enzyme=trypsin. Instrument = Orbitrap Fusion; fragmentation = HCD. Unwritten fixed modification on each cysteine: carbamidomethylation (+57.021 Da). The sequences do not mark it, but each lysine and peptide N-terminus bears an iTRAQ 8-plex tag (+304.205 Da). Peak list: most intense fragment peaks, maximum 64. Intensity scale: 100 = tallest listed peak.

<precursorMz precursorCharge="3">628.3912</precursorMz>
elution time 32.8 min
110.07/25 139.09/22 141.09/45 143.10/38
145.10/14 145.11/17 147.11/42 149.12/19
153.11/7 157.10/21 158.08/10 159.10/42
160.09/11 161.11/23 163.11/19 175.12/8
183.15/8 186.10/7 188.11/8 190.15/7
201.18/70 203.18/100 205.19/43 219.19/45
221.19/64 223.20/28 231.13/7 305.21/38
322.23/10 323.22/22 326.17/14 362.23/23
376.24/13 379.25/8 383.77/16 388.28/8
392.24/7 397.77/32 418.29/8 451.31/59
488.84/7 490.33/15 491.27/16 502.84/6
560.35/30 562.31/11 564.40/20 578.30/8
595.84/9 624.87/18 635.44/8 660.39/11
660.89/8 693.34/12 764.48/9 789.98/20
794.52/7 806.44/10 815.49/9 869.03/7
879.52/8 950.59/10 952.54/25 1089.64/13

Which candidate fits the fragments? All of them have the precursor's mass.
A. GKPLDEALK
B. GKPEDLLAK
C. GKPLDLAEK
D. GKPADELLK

Pick A, GKPLDEALK. Count of matched b and y ions: 13 for A, 7 for B, 9 for C and 7 for D.

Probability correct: 0.99
Peak annotations: b1 (362.23), b2(2+) (397.77), y1 (451.31), b4(2+) (502.84), b5(2+) (560.35), y2 (564.40), b6(2+) (624.87), y3 (635.44), b7(2+) (660.39), y4 (764.48), b2 (794.52), y5 (879.52), y7 (1089.64)